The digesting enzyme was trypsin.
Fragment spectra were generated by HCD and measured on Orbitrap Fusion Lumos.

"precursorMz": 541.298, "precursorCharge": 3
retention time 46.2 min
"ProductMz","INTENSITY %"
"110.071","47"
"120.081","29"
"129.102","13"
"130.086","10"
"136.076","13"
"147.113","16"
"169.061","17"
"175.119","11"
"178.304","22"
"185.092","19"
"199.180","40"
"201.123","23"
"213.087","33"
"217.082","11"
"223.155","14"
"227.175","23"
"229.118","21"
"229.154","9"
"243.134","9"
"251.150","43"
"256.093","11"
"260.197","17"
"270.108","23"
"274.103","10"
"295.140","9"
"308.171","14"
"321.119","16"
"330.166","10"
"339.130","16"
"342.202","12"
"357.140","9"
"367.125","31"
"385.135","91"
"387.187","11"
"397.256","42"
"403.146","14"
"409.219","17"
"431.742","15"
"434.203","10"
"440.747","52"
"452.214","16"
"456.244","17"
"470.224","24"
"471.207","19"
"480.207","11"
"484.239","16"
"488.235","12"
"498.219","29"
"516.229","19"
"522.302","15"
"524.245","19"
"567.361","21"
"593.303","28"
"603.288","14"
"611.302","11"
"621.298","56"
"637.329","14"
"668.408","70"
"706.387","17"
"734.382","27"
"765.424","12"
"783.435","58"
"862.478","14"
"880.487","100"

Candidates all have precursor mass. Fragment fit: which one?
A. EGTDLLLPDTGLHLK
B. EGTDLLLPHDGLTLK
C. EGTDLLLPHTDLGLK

A, EGTDLLLPDTGLHLK. b and y ions matched: 10 for A, 7 for B and 7 for C.

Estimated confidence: 99%
Ion assignments:
m/z 147.113: y1
m/z 260.197: y2
m/z 397.256: y3
m/z 567.361: y5
m/z 668.408: y6
m/z 783.435: y7
m/z 880.487: y8
m/z 440.747: y8 2+
m/z 403.146: b4
m/z 516.229: b5
m/z 129.102: y1-H2O
m/z 130.086: y1-NH3
m/z 765.424: y7-H2O
m/z 862.478: y8-H2O
m/z 431.742: y8-H2O 2+
m/z 169.061: b2-H2O
m/z 270.108: b3-H2O
m/z 385.135: b4-H2O
m/z 498.219: b5-H2O
m/z 611.302: b6-H2O
m/z 488.235: a5
m/z 185.092: PD-CO internal
m/z 199.180: LL-CO internal
m/z 201.123: DL-CO internal
m/z 213.087: PD internal
m/z 217.082: TD internal
m/z 223.155: LH-CO internal
m/z 227.175: LL internal
m/z 229.118: DL internal
m/z 251.150: LH internal
m/z 256.093: GTD-H2O internal
m/z 274.103: GTD internal
m/z 308.171: GLH internal
m/z 330.166: TDL internal
m/z 342.202: DLL internal
m/z 387.187: GTDL internal
m/z 409.219: TGLH internal
m/z 484.239: PDTGL internal
m/z 621.298: PDTGLH internal
m/z 110.071: immonium H